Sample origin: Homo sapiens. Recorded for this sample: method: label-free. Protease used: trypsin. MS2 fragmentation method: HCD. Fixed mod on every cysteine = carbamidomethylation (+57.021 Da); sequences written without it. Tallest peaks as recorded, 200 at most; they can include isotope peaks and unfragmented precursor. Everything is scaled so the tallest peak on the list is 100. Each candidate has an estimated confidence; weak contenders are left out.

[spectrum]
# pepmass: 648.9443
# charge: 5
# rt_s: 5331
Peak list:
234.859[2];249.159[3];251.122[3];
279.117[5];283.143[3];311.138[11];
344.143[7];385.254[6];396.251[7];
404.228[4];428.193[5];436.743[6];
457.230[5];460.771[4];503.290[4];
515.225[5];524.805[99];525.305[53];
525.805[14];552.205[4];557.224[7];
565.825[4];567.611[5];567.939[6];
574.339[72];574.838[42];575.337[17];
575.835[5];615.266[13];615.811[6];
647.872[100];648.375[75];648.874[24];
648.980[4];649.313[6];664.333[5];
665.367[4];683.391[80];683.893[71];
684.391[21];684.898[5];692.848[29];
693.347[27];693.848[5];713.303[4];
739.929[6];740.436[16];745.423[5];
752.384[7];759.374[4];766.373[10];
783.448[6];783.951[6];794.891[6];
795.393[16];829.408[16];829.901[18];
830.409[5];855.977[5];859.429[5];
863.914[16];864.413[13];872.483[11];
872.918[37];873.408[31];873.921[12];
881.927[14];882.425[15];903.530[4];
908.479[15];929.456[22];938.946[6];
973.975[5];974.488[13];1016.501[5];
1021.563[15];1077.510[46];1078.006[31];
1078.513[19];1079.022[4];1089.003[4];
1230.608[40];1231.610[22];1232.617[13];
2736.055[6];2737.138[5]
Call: DVELVAHHSLEPGFGSSLAFVGAEHLRPLR
Conf.: firm, 99%
PTMs: none
Chemical formula: C146H226N42O42
Precursor mass error: +0.4 ppm
Source protein: Zinc finger protein Eos (IKZF4, Q9H2S9)
Location: 356-385
Observed mass: 3239.685 Da
Fragment matches:
- b3, 344.143
- y3, 385.254
- y6^2+, 396.251
- b4, 457.230
- y7^2+, 460.771
- y9^2+, 524.805
- y9^2+ isotope, 525.305
- y9^2+ 2nd isotope, 525.805
- y10-17^2+, 565.825
- y10^2+, 574.339
- y10^2+ isotope, 574.838
- y10^2+ 2nd isotope, 575.337
- y10^2+ 3rd isotope, 575.835
- b11^2+, 615.811
- b12^2+, 664.333
- y12^2+, 683.391
- y12^2+ isotope, 683.893
- y12^2+ 2nd isotope, 684.391
- y12^2+ 3rd isotope, 684.898
- b13^2+, 692.848
- b13^2+ isotope, 693.347
- b13^2+ 2nd isotope, 693.848
- y13^2+, 739.929
- b14^2+, 766.373
- y14^2+, 783.448
- y14^2+ isotope, 783.951
- b15^2+, 794.891
- b16-18^2+, 829.408
- b17-18^2+, 872.918
- b17^2+, 881.927
- b17^2+ isotope, 882.425
- y7-17, 903.530
- b18-18^2+, 929.456
- b19^2+, 973.975
- b11, 1230.608
- b11 isotope, 1231.610
- b11 2nd isotope, 1232.617